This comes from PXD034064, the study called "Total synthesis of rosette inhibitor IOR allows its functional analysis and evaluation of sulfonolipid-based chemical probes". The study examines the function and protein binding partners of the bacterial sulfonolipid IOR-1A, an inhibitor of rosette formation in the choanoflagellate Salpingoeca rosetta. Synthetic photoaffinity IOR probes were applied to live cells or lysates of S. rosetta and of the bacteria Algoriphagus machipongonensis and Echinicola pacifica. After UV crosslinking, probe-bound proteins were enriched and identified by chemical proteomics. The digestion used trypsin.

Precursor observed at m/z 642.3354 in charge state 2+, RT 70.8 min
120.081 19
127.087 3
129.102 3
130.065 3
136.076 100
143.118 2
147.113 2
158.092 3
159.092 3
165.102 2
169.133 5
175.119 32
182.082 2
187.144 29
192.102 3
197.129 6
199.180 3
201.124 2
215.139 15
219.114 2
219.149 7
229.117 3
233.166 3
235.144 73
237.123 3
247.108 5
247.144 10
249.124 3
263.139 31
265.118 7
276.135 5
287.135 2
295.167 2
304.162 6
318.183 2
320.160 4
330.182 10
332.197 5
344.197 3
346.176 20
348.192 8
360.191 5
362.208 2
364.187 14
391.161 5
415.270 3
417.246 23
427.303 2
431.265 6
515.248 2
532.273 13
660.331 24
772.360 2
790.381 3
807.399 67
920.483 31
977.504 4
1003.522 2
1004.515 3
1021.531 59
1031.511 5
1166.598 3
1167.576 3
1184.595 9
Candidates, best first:
- VYTLFQDLER (0.99)
Elemental formula: C59H90N14O18
Matched intensity: 84%
Cleavages seen: 9 of 9
From protein: RuvB-like helicase (PTSG_01147, F2U0Y1)
Measured neutral mass: 1282.656 Da
Order not fixed by the main ion series: none
Ions assigned:
- y1, 175.119
- y2, 304.162
- y3, 417.246
- y4, 532.273
- y5, 660.331
- y6, 807.399
- y7, 920.483
- y8, 1021.531
- y9, 1184.595
- b2, 263.139
- b3, 364.187
- y1-NH3, 158.092
- y2-NH3, 287.135
- y4-NH3, 515.248
- y6-NH3, 790.381
- y8-H2O, 1003.522
- y9-NH3, 1167.576
- b3-H2O, 346.176
- a2, 235.144
- internal-TL-CO, 187.144
- internal-TL-H2O, 197.129
- internal-DL-CO, 201.124
- internal-TL, 215.139
- internal-DL, 229.117
- internal-YT-CO, 237.123
- internal-YT-H2O, 247.108
- internal-YT, 265.118
- internal-FQ, 276.135
- internal-TLF-H2O, 344.197
- internal-TLF, 362.208
- internal-FQD, 391.161
- immonium F, 120.081
- immonium Y, 136.076